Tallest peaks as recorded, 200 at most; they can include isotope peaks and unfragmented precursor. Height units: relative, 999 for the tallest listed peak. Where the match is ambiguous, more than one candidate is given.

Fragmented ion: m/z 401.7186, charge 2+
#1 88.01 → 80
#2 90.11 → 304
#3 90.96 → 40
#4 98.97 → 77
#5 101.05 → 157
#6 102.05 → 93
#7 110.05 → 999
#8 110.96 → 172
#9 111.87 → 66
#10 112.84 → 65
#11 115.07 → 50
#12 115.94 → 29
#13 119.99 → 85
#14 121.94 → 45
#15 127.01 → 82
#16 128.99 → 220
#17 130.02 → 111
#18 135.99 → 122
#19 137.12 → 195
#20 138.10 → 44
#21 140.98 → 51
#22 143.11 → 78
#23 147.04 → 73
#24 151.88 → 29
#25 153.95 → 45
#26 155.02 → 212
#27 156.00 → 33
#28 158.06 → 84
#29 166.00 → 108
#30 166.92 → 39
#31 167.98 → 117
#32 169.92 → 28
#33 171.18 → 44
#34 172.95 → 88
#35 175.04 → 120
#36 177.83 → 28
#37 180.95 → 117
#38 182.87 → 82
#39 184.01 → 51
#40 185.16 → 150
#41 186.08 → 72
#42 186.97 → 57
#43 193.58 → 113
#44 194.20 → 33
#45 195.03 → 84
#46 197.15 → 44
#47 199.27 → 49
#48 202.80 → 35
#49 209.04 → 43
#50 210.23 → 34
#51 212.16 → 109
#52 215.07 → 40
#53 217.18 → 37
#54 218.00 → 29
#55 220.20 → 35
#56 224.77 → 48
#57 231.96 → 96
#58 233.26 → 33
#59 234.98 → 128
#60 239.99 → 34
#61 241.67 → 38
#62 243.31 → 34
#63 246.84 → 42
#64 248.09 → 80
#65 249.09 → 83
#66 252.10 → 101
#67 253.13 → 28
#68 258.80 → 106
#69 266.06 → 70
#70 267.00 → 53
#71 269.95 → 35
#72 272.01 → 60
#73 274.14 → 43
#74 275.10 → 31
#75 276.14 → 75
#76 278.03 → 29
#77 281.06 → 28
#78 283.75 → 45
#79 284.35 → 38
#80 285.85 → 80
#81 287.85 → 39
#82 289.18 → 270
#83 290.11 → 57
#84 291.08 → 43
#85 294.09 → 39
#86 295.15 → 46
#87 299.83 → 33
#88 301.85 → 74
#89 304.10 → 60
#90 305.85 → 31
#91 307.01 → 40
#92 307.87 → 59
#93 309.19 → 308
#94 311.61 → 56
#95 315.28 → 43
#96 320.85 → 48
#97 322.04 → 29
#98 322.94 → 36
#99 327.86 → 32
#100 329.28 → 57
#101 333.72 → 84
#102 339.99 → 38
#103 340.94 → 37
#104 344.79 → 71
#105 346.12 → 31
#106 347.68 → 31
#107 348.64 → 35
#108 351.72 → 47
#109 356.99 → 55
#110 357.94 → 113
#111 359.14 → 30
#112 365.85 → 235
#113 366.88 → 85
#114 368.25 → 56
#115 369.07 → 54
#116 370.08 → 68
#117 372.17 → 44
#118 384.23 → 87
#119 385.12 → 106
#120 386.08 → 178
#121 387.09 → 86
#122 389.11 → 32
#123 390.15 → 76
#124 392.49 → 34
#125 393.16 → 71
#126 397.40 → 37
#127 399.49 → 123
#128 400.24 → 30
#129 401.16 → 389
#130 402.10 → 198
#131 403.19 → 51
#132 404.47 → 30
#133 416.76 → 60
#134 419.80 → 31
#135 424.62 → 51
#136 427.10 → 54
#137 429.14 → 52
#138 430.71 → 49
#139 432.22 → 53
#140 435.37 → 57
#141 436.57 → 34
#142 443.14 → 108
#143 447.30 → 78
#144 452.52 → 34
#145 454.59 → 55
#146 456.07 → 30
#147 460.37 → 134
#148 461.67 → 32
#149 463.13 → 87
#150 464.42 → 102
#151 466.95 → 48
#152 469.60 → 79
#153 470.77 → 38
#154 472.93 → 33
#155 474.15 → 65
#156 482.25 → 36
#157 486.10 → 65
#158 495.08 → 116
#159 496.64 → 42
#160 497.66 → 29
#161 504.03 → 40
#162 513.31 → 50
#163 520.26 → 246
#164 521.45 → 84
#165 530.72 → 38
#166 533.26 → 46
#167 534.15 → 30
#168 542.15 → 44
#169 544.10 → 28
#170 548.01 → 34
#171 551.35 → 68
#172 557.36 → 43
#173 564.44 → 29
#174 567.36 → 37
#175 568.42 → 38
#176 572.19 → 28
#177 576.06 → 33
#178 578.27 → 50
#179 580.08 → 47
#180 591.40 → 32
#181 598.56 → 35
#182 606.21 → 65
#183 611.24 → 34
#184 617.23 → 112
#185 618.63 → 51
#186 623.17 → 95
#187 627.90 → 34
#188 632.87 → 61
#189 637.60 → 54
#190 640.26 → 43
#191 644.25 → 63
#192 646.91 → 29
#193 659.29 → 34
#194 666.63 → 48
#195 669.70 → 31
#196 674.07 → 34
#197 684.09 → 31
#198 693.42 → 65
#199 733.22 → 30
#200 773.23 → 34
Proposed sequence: QGPGPGGPK[Label:13C(6)15N(2)] - 0.99
Modifications: a heavy SILAC label on K9
Monoisotopic mass: 801.4225 Da
Share of listed intensity explained: 12%
Backbone bonds with an ion: 6 of 8
Protein: Splicing factor, proline- and glutamine-rich (SFPQ, P23246)
Location: 200-208
Taxon: Homo sapiens
Neutral mass: 801.423 Da
Residues the ladder does not order: Q1-G2, P5-G6
Fragment ions: a1+ = 101.05; y1-H2O+ = 137.12; y1+ = 155.02; a2+ = 158.06; b2-H2O+ = 167.98; y2+ = 252.10; y3+ = 309.19; y5+ = 463.13; y6+ = 520.26; y6+ 13C = 521.45; y7+ = 617.23

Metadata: The sample was taken from Homo sapiens. Acquisition was done on Orbitrap Fusion. Expect fragment mass errors of up to 0.5 m/z.